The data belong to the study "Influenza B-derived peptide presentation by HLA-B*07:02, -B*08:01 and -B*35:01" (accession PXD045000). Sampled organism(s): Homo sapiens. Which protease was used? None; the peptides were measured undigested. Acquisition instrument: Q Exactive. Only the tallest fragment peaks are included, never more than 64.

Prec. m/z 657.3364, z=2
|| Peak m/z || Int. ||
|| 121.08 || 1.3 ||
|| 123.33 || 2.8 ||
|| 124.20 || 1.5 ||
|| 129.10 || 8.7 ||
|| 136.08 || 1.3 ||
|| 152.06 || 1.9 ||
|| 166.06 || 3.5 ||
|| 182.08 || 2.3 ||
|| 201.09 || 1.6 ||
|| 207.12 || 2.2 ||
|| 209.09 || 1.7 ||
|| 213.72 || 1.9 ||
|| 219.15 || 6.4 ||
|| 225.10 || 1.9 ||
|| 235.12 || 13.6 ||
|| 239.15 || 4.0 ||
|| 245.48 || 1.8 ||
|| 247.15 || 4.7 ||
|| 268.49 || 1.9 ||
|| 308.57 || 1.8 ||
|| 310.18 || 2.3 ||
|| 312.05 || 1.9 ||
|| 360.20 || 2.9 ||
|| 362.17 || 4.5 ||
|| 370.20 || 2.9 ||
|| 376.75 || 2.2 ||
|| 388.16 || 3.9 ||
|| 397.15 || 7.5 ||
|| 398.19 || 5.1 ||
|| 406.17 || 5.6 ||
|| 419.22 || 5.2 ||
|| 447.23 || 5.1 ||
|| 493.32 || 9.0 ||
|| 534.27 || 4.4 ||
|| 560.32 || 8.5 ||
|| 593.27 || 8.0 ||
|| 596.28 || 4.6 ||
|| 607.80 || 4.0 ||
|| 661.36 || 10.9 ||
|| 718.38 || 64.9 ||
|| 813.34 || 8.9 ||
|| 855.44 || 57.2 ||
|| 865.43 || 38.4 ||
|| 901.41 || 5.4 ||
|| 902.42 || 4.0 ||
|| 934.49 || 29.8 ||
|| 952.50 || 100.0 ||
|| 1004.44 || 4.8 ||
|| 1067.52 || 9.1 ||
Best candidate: VFDPHGTLSGGAR
Match confidence: confident
PTMs: none
Chemical formula: C57H88N18O18
Monoisotopic mass: 1312.6524 Da
Share of listed intensity explained: 69%
Cleavages seen: 9 of 12
Protein match: Structural maintenance of chromosomes protein 2 (SMC2, O95347)
Position in protein: 656-668
Protein's organism: Homo sapiens
Observed mass: 1312.658 Da
Peak assignments:
207.12 → internal-PH-CO
219.15 → a2
235.12 → internal-PH
247.15 → b2
360.20 → y4
362.17 → b3
419.22 → y9-H2O++
447.23 → y5
534.27 → y11++
560.32 → y6
596.28 → b5
607.80 → y12++
661.36 → y7
718.38 → y8
855.44 → y9
934.49 → y10-H2O
952.50 → y10
1067.52 → y11